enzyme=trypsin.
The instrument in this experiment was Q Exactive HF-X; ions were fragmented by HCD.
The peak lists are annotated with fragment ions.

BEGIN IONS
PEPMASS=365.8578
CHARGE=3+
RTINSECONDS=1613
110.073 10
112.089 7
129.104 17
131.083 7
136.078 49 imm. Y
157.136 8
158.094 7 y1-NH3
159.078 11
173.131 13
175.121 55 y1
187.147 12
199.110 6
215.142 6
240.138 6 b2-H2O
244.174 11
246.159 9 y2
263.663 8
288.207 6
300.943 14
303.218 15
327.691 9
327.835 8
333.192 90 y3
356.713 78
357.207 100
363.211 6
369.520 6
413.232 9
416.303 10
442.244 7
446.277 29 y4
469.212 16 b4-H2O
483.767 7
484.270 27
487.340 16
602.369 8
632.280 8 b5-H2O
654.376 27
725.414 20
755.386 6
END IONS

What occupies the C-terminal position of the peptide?
R = arginine.

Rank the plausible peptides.
EKNDYISAR (high, 95%)

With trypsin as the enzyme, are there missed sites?
1, C-terminal to K2.